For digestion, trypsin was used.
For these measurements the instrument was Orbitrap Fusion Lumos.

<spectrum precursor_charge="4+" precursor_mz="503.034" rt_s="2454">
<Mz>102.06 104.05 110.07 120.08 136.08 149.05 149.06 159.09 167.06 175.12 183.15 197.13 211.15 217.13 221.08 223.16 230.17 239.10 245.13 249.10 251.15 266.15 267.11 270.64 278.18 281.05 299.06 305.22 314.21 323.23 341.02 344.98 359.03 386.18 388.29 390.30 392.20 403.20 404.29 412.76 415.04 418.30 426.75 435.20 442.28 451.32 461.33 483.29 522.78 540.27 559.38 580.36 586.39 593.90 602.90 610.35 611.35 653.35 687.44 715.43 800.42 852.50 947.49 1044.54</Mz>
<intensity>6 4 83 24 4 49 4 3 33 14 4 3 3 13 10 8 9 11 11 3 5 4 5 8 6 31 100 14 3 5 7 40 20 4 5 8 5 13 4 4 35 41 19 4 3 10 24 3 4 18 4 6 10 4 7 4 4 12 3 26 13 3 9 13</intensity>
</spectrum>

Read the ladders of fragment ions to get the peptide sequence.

In neutral form, the 4+ precursor at m/z 503.034 has a mass of 2008.107 Da.

y series, C-terminal end first, starting from the mass of water plus a proton (19.018):
y1 175.12: +156.10 = R
y3 403.20: +228.08 = possibly M + P, or N + N (order not shown)
y4 540.27: +137.07 = H
y5 653.35: +113.08 = L/I
y6 800.42: +147.07 = F
y7 947.49: +147.07 = F
y8 1044.54: +97.05 = P
From the final y ion to the whole peptide (MH+): 964.57 = a gap (residues unknown)

The b series is read from the N-terminus and starts from a proton (1.007):
b1 418.30: +417.29 = L/I with the terminal +304.21
b3 586.39: +168.09 = possibly A + P (order not shown)
b4 715.43: +129.04 = E
b5 852.50: +137.07 = H

Across the two ladders, b 852.50 to the complement of y 1044.54: 113.08 = L/I

These singly charged ions give only part of the sequence: (+304.21)-L[168.09 Da]EHLPFFLH[228.08 Da]R. L = Leu or Ile.

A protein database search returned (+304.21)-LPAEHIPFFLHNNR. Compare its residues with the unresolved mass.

The gap of 168.09 is PA, calculated 168.090.
The gap of 228.08 is NN, calculated 228.086.
Its calculated mass is 2008.097 Da, and the precursor gives 2008.107.

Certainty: 0.99
Peak annotations:
102.06: imm E
110.07: imm H
120.08: imm F
175.12: y1
270.64: y4++
305.22: whole tag
386.18: y3-NH3
390.30: a1
392.20: y6-NH3++
403.20: y3
418.30: b1
426.75: b5++
435.20: internal-PAEH
483.29: b6++
522.78: y8++
540.27: y4
586.39: b3
653.35: y5
687.44: a4
715.43: b4
800.42: y6
852.50: b5
947.49: y7
1044.54: y8